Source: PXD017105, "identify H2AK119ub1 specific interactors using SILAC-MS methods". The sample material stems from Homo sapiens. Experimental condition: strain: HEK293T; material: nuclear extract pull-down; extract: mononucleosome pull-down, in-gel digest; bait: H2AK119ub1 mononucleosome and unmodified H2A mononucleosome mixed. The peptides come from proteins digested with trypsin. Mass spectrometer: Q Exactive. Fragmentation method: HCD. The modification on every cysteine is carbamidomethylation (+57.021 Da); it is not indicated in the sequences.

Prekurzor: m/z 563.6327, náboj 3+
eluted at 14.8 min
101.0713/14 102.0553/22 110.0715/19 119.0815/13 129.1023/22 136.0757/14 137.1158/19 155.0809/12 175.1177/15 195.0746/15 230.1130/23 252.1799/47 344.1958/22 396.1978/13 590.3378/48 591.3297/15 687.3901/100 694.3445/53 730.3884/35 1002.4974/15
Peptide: TQSR[+10.0083]PGGPPNPPGPSPK[+8.0142] [0.90]
Modifications: a heavy SILAC label on R4 and a heavy SILAC label on K17; Formula: C60[13C]12H115N17[15N]6O23; Calculated mass: 1687.8761 Da; Mass error: +0.1 ppm; Bonds covered: 6 of 16; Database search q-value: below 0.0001; Protein: Protein Wiz (WIZ, O95785); Taxon: Homo sapiens; Measured neutral mass: 1687.876 Da; Residues the ladder does not order: T1-Q2, S3-G7, P9-N10, P12-S15, P16-K17
Peak assignments: 252.1799: y2, 590.3378: y6, 687.3901: y7, 344.1958: y7^2+, 730.3884: y15^2+, 230.1130: b2, 694.3445: b7, 396.1978: b8^2+, 1002.4974: b10, 137.1158: y1-H2O, 155.0809: PG internal, 101.0713: Q immonium